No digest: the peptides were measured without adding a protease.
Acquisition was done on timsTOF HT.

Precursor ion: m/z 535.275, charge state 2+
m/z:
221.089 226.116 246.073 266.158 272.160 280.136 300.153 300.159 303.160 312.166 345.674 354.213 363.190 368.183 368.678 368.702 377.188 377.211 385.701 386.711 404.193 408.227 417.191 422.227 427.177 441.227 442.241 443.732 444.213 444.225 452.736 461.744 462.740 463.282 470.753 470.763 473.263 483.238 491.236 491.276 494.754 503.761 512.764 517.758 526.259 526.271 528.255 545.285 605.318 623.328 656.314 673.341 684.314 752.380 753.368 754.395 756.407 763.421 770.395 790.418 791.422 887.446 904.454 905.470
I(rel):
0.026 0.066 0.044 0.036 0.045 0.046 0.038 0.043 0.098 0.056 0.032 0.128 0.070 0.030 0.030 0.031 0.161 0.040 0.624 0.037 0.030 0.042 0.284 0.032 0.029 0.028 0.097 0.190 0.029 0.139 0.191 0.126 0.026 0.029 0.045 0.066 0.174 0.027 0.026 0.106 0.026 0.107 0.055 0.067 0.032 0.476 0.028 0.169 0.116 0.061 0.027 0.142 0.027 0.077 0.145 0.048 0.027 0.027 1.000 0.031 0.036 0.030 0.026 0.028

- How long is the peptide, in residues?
  9 residues long.

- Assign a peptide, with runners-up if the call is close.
  EGLPQKHNF - 99%

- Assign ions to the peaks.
  internal PQ (226.12), internal KH (266.16), a3 (272.16), b3 (300.15), internal PQK (354.21), y6-NH3 2+ (377.19), y6 2+ (385.70), b7-H2O 2+ (386.71), y3 (417.19), y7 2+ (442.24), b8-H2O 2+ (443.73), b8-NH3 2+ (444.23), b8 2+ (452.74), y8 2+ (470.75), precursor-H2O 2+ (526.27), y4-NH3 (528.26), y4 (545.29), internal PQKHN (605.32), y5-NH3 (656.31), y5 (673.34), y6-NH3 (753.37), y6 (770.40), b7 (790.42), b8-NH3 (887.45), b8 (904.45)

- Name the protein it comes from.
  Afamin (Afm, O89020), residues 102 to 110.

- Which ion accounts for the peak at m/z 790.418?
  The ion at m/z 790.418 is b7, corresponding to the first 7 residues (EGLPQKH), charge 1+.

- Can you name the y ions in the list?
  y3, y4, y5, y6, y7 and y8.